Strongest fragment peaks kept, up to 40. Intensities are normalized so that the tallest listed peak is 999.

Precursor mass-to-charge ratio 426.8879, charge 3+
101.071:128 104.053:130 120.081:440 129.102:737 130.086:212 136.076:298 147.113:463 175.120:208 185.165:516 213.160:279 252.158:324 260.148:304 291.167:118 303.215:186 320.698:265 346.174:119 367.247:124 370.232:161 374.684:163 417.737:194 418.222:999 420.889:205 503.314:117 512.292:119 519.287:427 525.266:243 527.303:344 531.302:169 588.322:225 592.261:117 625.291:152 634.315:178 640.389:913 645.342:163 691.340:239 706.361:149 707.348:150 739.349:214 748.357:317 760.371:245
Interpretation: FRNLGGDTDRK, high
Modifications: none
Molecular formula: C53H87N19O18
Monoisotopic mass: 1277.6476 Da
Error: -4.5 ppm
Matched intensity: 52%
Backbone bonds with an ion: 7 of 10
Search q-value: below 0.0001
From protein: Glucose-methanol-choline oxidoreductase (Celly_1667, F0RAT5)
Residues: 374-384
Taxon: Cellulophaga lytica
Neutral mass: 1277.642 Da
Residues whose order the peaks leave open: F1-N3, T8-D9
Marked peaks: 120.081: imm(F); 129.102: y1-18; 130.086: y1-17; 147.113: y1; 260.148: y4^2; 303.215: y2; 346.174: y6^2; 374.684: y7^2; 418.222: b3; 420.889: parent-18^3; 519.287: y4; 531.302: b4; 588.322: b5; 634.315: y5; 645.342: b6; 691.340: y6; 748.357: y7; 760.371: b7

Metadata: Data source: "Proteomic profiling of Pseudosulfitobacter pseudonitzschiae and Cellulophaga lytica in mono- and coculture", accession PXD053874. Species in the dataset: Cellulophaga lytica and Pseudosulfitobacter pseudonitzschiae. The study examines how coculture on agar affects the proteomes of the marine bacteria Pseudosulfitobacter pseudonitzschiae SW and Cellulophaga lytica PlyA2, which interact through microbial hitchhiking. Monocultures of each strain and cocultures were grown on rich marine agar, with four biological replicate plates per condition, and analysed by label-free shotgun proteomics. Sample conditions: material: cells from agar colonies; medium: RMAR agar (1.2% agar). The digesting enzyme was trypsin. Instrument and fragmentation method: Orbitrap Exploris 480, HCD.